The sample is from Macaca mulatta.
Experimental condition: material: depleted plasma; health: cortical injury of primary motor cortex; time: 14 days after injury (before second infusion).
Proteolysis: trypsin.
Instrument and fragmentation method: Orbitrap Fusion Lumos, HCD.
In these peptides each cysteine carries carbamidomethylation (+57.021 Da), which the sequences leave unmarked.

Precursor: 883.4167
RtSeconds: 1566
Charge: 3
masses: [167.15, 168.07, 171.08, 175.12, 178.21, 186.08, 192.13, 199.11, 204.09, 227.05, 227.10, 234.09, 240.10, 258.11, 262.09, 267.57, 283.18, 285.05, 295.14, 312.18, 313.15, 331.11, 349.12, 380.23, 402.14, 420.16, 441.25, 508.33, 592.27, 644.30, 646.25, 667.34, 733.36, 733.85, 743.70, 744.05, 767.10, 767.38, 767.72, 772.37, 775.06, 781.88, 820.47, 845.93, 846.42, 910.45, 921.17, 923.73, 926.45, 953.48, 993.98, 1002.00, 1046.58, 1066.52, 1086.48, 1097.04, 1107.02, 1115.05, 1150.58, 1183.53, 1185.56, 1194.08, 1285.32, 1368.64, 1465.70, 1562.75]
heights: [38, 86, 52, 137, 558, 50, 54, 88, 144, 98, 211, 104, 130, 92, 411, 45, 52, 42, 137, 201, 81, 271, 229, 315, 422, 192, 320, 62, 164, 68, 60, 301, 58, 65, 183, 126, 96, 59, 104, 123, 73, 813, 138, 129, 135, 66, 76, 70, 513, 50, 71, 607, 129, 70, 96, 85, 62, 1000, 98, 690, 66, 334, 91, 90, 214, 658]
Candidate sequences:
  TCSAPEPSQKPPGKPCPGPAYEHR, probability 99%
Modified residues: only the fixed ones
Explained intensity: 76%
Bonds covered: 16 of 23
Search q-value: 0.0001
Protein's organism: Macaca mulatta
Stretches of unproven order: T1-C2, S8-Q9, G13-K14, P17-G18, P19-E22
Fragment assignments: [(175.12, "y1"), (199.11, "int(PE-CO)"), (227.10, "int(PE)"), (234.09, "a2"), (262.09, "b2"), (295.14, "int(PSQ-H2O)"), (312.18, "y2"), (313.15, "int(PSQ)"), (331.11, "b3-H2O"), (349.12, "b3"), (380.23, "int(KPPG)"), (402.14, "b4-H2O"), (420.16, "b4"), (441.25, "int(PSQK)"), (592.27, "b11(2+)"), (646.25, "b6"), (667.34, "int(PEPSQK)"), (733.36, "b14(2+)"), (767.38, "y21(3+)"), (767.72, "y21(3+) iso1"), (772.37, "y6"), (781.88, "b15(2+)"), (845.93, "y15(2+)"), (926.45, "y8"), (953.48, "y17(2+)"), (1002.00, "y18(2+)"), (1066.52, "y19(2+)"), (1086.48, "b10"), (1115.05, "y20(2+)"), (1150.58, "y21(2+)"), (1183.53, "b11"), (1185.56, "y22-NH3(2+)"), (1194.08, "y22(2+)"), (1368.64, "y12"), (1465.70, "b14"), (1562.75, "b15")]